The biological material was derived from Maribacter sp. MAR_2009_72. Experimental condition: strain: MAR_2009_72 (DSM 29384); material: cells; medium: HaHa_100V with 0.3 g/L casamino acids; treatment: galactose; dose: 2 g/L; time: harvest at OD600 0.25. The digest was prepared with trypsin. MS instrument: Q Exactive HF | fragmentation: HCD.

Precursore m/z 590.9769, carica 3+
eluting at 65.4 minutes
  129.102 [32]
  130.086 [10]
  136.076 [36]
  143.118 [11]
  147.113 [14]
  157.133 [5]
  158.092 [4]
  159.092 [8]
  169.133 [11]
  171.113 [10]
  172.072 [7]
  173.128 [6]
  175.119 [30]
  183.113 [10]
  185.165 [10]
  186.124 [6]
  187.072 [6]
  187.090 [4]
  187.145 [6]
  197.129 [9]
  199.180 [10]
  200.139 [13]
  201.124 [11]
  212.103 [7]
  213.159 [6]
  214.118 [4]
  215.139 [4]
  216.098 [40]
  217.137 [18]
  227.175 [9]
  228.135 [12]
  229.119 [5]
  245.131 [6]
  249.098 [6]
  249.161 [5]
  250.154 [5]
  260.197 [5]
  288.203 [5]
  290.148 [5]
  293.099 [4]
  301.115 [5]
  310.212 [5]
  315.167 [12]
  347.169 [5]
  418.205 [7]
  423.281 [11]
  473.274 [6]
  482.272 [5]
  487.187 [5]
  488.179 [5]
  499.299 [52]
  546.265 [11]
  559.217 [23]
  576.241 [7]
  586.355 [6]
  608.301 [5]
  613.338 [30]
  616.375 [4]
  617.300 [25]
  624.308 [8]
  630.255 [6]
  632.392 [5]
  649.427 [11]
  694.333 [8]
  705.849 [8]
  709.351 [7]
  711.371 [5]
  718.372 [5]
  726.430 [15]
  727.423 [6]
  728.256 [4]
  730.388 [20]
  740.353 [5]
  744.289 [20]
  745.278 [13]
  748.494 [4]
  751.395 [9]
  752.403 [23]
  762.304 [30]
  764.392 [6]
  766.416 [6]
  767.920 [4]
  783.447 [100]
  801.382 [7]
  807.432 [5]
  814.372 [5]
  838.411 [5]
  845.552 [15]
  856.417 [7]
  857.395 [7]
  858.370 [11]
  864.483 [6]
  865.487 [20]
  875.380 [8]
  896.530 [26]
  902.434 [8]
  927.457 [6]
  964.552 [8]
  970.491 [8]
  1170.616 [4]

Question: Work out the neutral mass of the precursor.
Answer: 1769.909 Da. Working: subtract the proton mass 1.00728 from the m/z, then multiply by 3.

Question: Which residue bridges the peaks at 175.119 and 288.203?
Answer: Observed difference: 113.084. Matching residue: leucine or isoleucine (L/I). Residue mass: 113.084.

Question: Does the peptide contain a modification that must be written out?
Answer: No, there is none to report.

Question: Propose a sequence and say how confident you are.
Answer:
1) QFDNAADIIGLNPNIR (secure, 99%)

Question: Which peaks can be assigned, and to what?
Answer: 158.092 y1-NH3 | 175.119 y1 | 250.154 y4(2+) | 288.203 y2 | 301.115 int DNA | 482.272 y4-NH3 | 488.179 b4-NH3 | 499.299 y4 | 559.217 b5-NH3 | 576.241 b5 | 613.338 y5 | 630.255 b6-NH3 | 726.430 y6 | 744.289 b7-H2O | 745.278 b7-NH3 | 762.304 b7 | 766.416 y7-NH3 | 783.447 y7 | 858.370 b8-NH3 | 896.530 y8

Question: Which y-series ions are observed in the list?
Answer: y1, y2, y4, y5, y6, y7 and y8.

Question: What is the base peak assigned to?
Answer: Assignment for m/z 783.447: y7, i.e. the last 7 residues (GLNPNIR), charge 1+.

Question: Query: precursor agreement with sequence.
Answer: Since the calculated m/z is 590.9760, the error works out to +1.6 ppm.

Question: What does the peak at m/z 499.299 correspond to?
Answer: m/z: 499.299 | Ion: y4 | Description: the last 4 residues (PNIR), charge 1+